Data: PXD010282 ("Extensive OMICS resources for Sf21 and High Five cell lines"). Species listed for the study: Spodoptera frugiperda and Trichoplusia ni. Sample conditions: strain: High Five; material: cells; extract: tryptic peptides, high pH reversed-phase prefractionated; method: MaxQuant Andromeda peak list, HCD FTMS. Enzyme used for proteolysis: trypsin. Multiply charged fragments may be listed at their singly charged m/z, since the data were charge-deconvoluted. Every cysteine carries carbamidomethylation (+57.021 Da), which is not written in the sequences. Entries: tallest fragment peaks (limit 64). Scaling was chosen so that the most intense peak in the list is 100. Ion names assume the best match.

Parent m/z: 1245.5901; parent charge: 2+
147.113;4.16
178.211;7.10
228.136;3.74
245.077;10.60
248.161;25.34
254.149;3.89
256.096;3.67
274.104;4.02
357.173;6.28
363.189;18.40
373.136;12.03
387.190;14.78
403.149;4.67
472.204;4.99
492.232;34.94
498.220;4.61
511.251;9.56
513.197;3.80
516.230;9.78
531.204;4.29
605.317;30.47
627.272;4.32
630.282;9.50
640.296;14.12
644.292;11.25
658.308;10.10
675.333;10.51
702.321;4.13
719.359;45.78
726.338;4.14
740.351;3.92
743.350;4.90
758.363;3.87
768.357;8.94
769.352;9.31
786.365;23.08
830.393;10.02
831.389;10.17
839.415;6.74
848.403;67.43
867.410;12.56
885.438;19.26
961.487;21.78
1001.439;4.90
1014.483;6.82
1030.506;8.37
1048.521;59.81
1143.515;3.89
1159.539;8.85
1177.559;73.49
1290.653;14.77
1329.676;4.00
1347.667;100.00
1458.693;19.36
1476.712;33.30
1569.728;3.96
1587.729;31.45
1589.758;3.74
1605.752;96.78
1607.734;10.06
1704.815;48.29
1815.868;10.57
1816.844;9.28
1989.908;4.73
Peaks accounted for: y1 (147.113), int. QV (228.136), int. DE (245.077), y2 (248.161), int. GTD-H2O (256.096), int. GTD (274.104), y3 (363.189), int. DEQ (373.136), int. LGTD (387.190), int. GTDE (403.149), int. DEQV (472.204), y4 (492.232), b6-H2O (511.251), y5 (605.317), b7-H2O (640.296), b7 (658.308), y6 (719.359), b8-H2O (768.357), b8 (786.365), y7-H2O (830.393), y7-H2O isotope (831.389), y7 (848.403), b9 (885.438), y8 (961.487), b10 (1014.483), y9-H2O (1030.506), y9 (1048.521), b11 (1143.515), y10 (1177.559), y11 (1290.653), y12 (1347.667), y13-H2O (1458.693), y13 (1476.712), y14-H2O (1587.729), y14 (1605.752), y15 (1704.815), y16-NH3 (1815.868)
Interpretation: AALGTDEQVEEGIESIENLEDTK
Confidence: high
PTMs: none
Chemical formula: C103H168N26O45
Theoretical neutral mass: 2489.1657 Da
Bond coverage: 16 of 22
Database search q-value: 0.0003
Organism: Trichoplusia ni